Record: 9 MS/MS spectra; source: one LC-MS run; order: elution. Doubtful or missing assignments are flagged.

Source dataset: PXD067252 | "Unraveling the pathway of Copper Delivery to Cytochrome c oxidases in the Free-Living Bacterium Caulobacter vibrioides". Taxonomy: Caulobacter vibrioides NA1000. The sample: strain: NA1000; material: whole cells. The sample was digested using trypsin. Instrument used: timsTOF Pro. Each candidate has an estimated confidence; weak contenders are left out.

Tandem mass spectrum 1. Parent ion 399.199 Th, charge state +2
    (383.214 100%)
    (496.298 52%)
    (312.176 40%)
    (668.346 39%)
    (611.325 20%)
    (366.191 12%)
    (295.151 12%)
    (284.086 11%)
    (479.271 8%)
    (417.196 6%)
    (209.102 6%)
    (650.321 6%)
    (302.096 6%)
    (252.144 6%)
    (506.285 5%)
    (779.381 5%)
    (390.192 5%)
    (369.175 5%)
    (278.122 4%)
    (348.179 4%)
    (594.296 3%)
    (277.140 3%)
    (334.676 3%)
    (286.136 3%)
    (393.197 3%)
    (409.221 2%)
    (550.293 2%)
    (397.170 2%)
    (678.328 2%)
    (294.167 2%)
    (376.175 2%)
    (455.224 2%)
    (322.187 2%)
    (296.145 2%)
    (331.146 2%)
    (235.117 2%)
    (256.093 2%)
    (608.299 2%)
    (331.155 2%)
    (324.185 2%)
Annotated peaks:
383.214: y3
496.298: y4
312.176: y2
668.346: y6
611.325: y5
366.191: y3-NH3
295.151: y2-NH3
284.086: b3-H2O
479.271: y4-NH3
209.102: AH internal
302.096: b3
390.192: precursor-H2O++
594.296: y5-NH3
334.676: y6++
397.170: b4-H2O
294.167: y2-H2O
322.187: LAH internal
Peptide: EGDLAHR (confidence 99%)

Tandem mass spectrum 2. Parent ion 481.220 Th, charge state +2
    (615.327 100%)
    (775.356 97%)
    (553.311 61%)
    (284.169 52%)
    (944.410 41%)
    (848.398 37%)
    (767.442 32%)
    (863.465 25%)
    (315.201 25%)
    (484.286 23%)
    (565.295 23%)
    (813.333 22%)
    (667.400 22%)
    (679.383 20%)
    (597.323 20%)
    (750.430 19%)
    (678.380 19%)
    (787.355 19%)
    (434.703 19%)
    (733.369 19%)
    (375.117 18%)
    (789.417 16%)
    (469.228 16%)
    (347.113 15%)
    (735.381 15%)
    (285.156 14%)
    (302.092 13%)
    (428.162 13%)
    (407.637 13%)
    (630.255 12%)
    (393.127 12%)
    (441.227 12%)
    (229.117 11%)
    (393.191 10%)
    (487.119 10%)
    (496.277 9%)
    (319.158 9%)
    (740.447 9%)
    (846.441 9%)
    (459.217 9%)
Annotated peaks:
615.327: y5
775.356: y6
284.169: y2
484.286: y4
347.113: b2
393.127: C[+57.0215]MT internal
Peptide: WC[+57.0215]MTVHK (confidence 98%)
Probable second peptide in the scan: VGQISYPAK, charge 2, m/z 481.77; its peaks: b3 285.156, y3 315.201, y5 565.295, y6 678.380

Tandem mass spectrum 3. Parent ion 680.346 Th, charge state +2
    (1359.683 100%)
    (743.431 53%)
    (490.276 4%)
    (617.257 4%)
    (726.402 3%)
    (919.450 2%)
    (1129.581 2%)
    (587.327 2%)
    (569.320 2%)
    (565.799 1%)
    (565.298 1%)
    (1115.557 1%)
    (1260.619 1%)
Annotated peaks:
1359.683: precursor
743.431: y6
490.276: y4
617.257: b6
726.402: y6-NH3
569.320: PRPAF internal
1115.557: y10
Peptide: MLAADDPRPAFR (confidence 90%)

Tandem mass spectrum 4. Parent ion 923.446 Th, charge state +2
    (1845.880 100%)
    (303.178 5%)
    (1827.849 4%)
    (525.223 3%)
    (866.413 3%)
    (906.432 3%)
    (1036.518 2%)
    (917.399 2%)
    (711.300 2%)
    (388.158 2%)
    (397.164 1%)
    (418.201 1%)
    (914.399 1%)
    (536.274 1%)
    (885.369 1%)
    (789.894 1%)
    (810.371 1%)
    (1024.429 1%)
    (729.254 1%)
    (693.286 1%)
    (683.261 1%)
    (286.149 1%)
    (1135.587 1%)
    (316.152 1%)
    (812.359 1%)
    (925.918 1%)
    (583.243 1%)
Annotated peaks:
1845.880: precursor
303.178: y2
525.223: b4
866.413: y7
906.432: b7-NH3
1036.518: y9
711.300: b5
397.164: b3
418.201: y3
810.371: b6
693.286: b5-H2O
286.149: y2-NH3
1135.587: y10
Peptide: HMQQWVLGPVHDDQR (confidence 99%)

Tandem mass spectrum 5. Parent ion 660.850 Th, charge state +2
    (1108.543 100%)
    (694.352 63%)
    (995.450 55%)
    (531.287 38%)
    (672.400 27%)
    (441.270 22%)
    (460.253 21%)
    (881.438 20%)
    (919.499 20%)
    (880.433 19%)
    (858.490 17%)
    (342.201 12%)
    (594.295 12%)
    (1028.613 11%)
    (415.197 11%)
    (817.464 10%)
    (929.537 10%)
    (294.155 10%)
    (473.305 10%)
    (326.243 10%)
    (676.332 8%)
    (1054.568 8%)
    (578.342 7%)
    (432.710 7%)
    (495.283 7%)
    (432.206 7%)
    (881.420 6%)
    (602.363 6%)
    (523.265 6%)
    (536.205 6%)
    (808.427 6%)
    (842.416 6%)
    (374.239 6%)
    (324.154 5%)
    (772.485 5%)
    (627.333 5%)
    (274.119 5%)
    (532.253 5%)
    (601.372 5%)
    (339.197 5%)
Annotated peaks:
1108.543: y9
694.352: y6
995.450: y8
531.287: y5
441.270: b4
460.253: y4
881.438: y7 iso1
880.433: y7
342.201: ILD internal
415.197: LDW internal
326.243: b3
432.710: y7-NH3++ iso1
432.206: y7-NH3++
Peptide: VILDWYAGEVR (confidence 99%)
Probable second peptide in the scan: FTTGAVGHALVASVAQVNLK, charge 3, m/z 661.70; its peaks: y3 374.239, y4 473.305, y6 672.400, b9 842.416, y9 929.537, y10 1028.613, b11 1054.568

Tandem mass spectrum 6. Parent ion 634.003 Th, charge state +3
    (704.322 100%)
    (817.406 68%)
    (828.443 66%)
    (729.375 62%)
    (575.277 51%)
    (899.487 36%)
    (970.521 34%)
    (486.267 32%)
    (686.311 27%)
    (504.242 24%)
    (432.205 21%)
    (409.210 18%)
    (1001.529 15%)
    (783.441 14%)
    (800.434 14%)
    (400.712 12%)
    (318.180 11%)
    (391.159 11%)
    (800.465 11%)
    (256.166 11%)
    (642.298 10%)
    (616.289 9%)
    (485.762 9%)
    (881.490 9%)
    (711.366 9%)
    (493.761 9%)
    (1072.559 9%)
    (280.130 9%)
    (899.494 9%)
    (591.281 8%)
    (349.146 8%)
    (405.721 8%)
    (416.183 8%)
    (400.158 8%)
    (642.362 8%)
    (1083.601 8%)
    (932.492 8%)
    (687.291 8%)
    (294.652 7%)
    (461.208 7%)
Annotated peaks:
704.322: y7
817.406: y8
828.443: b8
729.375: b7
575.277: y6
899.487: b9
970.521: b10
686.311: y7-H2O
504.242: y5
432.205: b4
409.210: y8++
1001.529: y10
318.180: y3
256.166: AAL internal
616.289: b6
485.762: b10++
711.366: b7-H2O
1072.559: y11
405.721: b8-H2O++
416.183: y4-NH3
1083.601: b11
687.291: y7-NH3
Peptide: TSKDSPIVAALIEAADNGK (confidence 99%)

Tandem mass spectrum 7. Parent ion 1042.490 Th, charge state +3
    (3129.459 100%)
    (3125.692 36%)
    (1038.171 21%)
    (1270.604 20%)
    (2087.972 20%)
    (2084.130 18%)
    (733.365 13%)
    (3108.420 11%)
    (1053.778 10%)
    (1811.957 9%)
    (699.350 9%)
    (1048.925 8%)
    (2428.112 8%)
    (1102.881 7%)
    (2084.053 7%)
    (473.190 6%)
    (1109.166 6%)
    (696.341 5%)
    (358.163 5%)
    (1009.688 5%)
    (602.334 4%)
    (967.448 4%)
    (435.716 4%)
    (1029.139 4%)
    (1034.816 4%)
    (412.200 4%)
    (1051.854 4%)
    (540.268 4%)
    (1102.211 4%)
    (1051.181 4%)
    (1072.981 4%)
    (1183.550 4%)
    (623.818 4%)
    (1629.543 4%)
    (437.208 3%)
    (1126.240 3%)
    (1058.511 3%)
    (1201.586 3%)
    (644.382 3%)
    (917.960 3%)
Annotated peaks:
1270.604: y21++
733.365: y6
699.350: b6
473.190: b4
602.334: y5
435.716: y7++
Peptide: VEDELLSGTFPFRDEYEDIHMNIEAR (confidence 60%)

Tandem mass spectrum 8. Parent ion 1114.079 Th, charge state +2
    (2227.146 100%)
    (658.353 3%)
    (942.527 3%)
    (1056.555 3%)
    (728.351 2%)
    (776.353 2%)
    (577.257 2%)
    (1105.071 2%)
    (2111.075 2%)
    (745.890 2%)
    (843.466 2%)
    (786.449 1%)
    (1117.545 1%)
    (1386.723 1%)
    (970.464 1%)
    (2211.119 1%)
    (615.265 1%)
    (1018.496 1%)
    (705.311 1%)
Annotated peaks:
2227.146: precursor
658.353: y6
942.527: y9
1056.555: y20++
728.351: b7
1105.071: precursor-H2O++
843.466: y8
786.449: y7
1386.723: y13
970.464: b9
615.265: b6
1018.496: b20-NH3++
Peptide: DADELALLESLDVGKPISDAR (confidence 90%)

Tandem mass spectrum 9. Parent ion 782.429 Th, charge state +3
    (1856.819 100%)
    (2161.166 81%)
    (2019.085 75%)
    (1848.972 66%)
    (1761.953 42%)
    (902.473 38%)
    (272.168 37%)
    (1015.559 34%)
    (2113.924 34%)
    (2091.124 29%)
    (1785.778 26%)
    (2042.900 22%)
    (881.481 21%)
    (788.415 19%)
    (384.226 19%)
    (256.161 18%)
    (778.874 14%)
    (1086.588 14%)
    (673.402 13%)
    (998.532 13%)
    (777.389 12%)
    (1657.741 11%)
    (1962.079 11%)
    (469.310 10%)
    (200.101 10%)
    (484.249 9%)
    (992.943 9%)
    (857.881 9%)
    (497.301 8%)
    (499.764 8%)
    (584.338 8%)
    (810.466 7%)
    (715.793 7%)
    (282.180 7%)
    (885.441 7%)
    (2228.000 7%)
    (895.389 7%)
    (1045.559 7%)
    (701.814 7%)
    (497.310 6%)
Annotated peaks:
2161.166: y21
2019.085: y19
1848.972: y17
1761.953: y16
272.168: y2
881.481: y16++
788.415: b16-NH3++
384.226: b5
256.161: b3
1962.079: y18
469.310: a6
484.249: y4
584.338: b7
1045.559: y20++
497.310: b6
Peptide: AIAAGLSPDLLDRELGGVIPDPR (confidence 90%)
Probable second peptide in the scan: YEDHDAYGAHTLGQVGAAWALNDNATVLR, charge 4, m/z 782.87; its peaks: y6 673.402, y8 902.473, y9 1015.559, y10 1086.588, b17 1785.778, b18 1856.819, b19 2042.900, b20 2113.924